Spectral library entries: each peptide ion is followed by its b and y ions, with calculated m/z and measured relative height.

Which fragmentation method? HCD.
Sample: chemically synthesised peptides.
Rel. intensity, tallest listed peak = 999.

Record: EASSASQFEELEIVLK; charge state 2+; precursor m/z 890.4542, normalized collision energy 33
147.113 510 y1
201.087 314 b2
260.197 444 y2
288.119 154 b3
359.265 331 y3
472.349 360 y4
601.392 249 y5
661.279 133 b7
714.476 381 y6
843.519 256 y7
972.561 533 y8
1119.630 999 y9
1247.688 322 y10
1334.720 851 y11

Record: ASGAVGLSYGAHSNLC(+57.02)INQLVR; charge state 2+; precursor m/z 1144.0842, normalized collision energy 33
175.119 516 y1
216.098 294 b3
287.135 549 b4
386.203 313 b5
387.271 126 y3
629.373 261 y5
677.356 225 y11(2+)
866.433 200 y15(2+)
902.488 332 y7
951.486 333 y17(2+)
1001.020 215 y18(2+)
1015.572 213 y8
1071.522 151 b12
1129.615 448 y9
1216.647 999 y10
1353.706 569 y11
1424.743 282 y12
1481.764 881 y13
1644.828 242 y14
1731.859 471 y15
1901.965 229 y17

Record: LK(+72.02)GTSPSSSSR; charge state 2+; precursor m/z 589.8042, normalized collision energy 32
175.119 41 y1
262.151 12 y2
310.654 12 y6(2+)
314.207 382 b2
349.183 13 y3
371.229 80 b3
436.215 18 y4
472.277 24 b4
523.247 26 y5
533.262 130 y10(2+)
559.309 4 b5
620.300 249 y6
656.361 4 b6
707.332 142 y7
808.380 130 y8
865.401 999 y9
1065.517 70 y10

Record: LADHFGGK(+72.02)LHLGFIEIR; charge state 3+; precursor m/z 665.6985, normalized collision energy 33
175.119 181 y1
185.128 71 b2
288.203 548 y2
300.155 28 b3
417.246 61 y3
437.214 183 b4
449.725 14 b8(2+)
492.785 190 y8(2+)
506.267 12 b9(2+)
530.330 55 y4
549.327 36 y9(2+)
574.796 281 b10(2+)
584.283 105 b5
631.338 71 b11(2+)
641.304 11 b6
649.385 24 y10(2+)
659.849 51 b12(2+)
677.398 112 y5
677.896 57 y11(2+)
698.326 22 b7
706.406 368 y12(2+)
733.383 48 b13(2+)
734.420 999 y6
779.941 432 y13(2+)
789.925 24 b14(2+)
847.504 709 y7
854.446 76 b15(2+)
898.442 240 b8
905.984 79 y15(2+)
941.502 24 y16(2+)
984.562 336 y8
1011.526 285 b9
1097.647 90 y9
1148.585 27 b10
1354.784 12 y11
1411.806 51 y12
1558.874 23 y13

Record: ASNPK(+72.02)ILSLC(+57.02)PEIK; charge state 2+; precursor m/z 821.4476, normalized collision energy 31
147.113 322 y1
159.076 100 b2
260.197 429 y2
273.119 118 b3
370.172 97 b4
389.239 44 y3
486.292 999 y4
570.288 306 b5
578.805 23 b10(2+)
683.372 184 b6
796.456 72 b7
883.488 34 b8
996.572 7 b9
1156.603 23 b10
1483.819 15 y12

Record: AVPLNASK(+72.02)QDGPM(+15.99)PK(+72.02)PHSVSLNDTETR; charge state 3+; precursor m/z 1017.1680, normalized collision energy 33
171.113 65 b2
175.119 139 y1
268.166 93 b3
276.167 245 y2
405.209 74 y3
506.257 354 y4
621.284 89 y5
678.331 80 y12(2+)
735.327 97 y6
778.389 53 y13(2+)
826.916 274 y14(2+)
848.411 85 y7
935.443 384 y8
948.960 112 y16(2+)
977.470 405 y17(2+)
1034.511 144 y9
1034.984 147 y18(2+)
1121.543 327 y10
1242.587 163 y21(2+)
1258.602 99 y11
1278.106 86 y22(2+)
1355.655 999 y12
1652.824 217 y14

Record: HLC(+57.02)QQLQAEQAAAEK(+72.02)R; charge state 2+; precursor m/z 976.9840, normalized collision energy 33
175.119 295 y1
251.150 999 b2
375.235 371 y2
504.278 106 y3
575.315 189 y4
646.352 196 y5
717.389 178 y6
845.448 288 y7
974.490 297 y8
1045.527 649 y9
1173.586 622 y10
1286.670 608 y11
1414.729 280 y12
1542.787 232 y13

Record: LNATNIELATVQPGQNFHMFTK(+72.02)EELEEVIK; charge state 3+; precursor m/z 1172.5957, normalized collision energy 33
147.113 449 y1
228.134 999 b2
260.197 278 y2
299.171 329 b3
359.265 146 y3
400.219 223 b4
488.308 201 y4
514.262 198 b5
617.350 201 y5
627.346 114 b6
730.435 90 y6
756.389 78 b7
988.520 67 y8
1124.551 436 y18(2+)
1188.636 81 y9
1436.752 174 y11
1514.740 194 b26(2+)
1567.792 204 y12
1704.851 180 y13